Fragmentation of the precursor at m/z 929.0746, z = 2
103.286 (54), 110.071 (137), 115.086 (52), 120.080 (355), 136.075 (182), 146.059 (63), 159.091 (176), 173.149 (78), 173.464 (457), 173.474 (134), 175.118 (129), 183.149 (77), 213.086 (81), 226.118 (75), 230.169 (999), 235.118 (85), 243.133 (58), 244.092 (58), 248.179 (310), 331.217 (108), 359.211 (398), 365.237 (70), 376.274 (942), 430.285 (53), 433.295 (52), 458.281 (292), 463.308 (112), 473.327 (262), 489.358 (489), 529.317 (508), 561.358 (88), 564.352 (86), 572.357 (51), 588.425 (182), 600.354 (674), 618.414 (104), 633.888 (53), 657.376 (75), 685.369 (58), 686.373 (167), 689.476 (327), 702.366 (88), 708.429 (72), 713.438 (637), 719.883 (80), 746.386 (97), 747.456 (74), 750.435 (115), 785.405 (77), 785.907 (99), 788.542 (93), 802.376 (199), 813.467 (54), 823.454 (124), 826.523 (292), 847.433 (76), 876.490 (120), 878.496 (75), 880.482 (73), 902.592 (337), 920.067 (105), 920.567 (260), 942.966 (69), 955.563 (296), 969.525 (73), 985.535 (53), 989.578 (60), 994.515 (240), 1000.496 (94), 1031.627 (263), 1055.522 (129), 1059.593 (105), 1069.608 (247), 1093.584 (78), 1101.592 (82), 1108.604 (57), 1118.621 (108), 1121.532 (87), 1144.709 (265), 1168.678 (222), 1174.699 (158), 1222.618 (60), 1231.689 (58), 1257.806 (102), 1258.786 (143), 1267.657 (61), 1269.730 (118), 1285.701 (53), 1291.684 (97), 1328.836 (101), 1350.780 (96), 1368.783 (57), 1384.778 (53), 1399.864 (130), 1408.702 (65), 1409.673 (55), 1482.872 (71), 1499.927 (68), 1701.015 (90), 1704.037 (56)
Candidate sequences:
1. [TMT6plex]-EVAALLENVTVIK[TMT6plex] | 0.99
Modifications: a TMT 6/10/11-plex tag on the N-terminus and a TMT 6/10/11-plex tag on K13; Molecular formula: C79[13C]8H151N17[15N]2O24; Precursor error: -2.3 ppm; Cleavages seen: 12 of 12; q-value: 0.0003; Protein: Conserved oligomeric Golgi complex subunit 5 (CTHT_0049930, G0SBE0); Protein positions: 200-212; Protein's organism: Chaetomium thermophilum; Precursor neutral mass: 1856.135 Da; Order taken from the database: none
Peak identities:
- 230.17: cleaved tag
- 243.13: internal-LE
- 244.09: internal-EN
- 331.22: a1
- 359.21: b1
- 376.27: y1
- 430.29: a2
- 458.28: b2
- 489.36: y2
- 529.32: b3
- 564.35: y8-NH3++
- 572.36: a4
- 588.43: y3
- 600.35: b4
- 689.48: y4
- 713.44: b5
- 788.54: y5
- 826.52: b6
- 902.59: y6
- 920.07: precursor-H2O++
- 920.57: precursor-NH3++
- 955.56: b7
- 1031.63: y7
- 1069.61: b8
- 1144.71: y8
- 1168.68: b9
- 1257.81: y9
- 1269.73: b10
- 1328.84: y10
- 1350.78: b11-H2O
- 1368.78: b11
- 1399.86: y11

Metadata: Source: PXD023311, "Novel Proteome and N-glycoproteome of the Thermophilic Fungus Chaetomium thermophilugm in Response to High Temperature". This sample is of Thermochaetoides thermophila origin. Conditions of this sample: strain: CGMCC 3.17990; material: mycelium; medium: CCM medium; time: 3 days growth; temperature: 30, 50 and 55 °C mixed in one TMT set; fraction: 12. Protease used: trypsin. Run on Q Exactive Plus, fragmented with HCD.